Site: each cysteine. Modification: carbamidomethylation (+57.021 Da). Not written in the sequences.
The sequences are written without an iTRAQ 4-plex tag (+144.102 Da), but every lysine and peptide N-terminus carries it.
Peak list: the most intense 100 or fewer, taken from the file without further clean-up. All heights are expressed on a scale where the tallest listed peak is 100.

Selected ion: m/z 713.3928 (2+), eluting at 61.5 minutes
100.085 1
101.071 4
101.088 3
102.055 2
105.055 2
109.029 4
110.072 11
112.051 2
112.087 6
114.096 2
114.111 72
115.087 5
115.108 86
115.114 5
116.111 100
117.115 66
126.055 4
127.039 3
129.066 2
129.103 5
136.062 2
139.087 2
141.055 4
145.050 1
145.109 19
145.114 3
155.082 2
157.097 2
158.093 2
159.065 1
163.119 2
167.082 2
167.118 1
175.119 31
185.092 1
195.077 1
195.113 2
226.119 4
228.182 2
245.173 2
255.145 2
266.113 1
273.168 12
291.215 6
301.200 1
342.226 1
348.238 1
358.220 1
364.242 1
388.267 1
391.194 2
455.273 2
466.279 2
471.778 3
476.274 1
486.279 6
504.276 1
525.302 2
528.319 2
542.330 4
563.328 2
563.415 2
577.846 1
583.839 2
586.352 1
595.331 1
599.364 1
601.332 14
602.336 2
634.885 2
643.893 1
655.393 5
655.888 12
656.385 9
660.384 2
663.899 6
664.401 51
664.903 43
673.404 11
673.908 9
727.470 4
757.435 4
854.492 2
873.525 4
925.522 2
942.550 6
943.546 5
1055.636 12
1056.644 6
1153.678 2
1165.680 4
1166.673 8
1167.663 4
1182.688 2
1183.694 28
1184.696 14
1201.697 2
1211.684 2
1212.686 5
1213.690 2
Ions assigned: 175.12 = y1; 391.19 = y3; 504.28 = y4; 601.33 = y5; 873.53 = y6; 273.17 = b1; 158.09 = y1-NH3; 942.55 = y7-H3PO4; 471.78 = y7-H3PO4^2; 1055.64 = y8-H3PO4; 528.32 = y8-H3PO4^2; 455.27 = b3-H3PO4; 727.47 = b4-H3PO4; 364.24 = b4-H3PO4^2; 1153.68 = b8-H3PO4; 245.17 = a1; 664.40 = precursor-H3PO4^2; 101.07 = Q immonium; 102.06 = E immonium; 112.09 = R-NH3 immonium; 145.11 = tag ion; 114.11 = tag reporter; 115.11 = tag reporter; 115.11 = tag reporter; 116.11 = tag reporter; 117.12 = tag reporter; 602.34 = y5 M+1; 664.90 = precursor-H3PO4^2 M+1; 943.55 = y7-H3PO4 M+1; 1056.64 = y8-H3PO4 M+1
Top hit: QLS(ph)KPLSER, 99%
Calculated monoisotopic mass: 1424.7632 Da
Error: +5.5 ppm
Bond coverage: 6 of 8
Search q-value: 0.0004
Stretches of unproven order: L2-S3, S7-E8

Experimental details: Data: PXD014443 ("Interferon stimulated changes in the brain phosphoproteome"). Organism: Mus musculus. Conditions of this sample: material: primary astrocytes; extract: singly phosphorylated peptides; fraction: 2. Proteins were cut into peptides with trypsin. Instrument of acquisition: Q Exactive.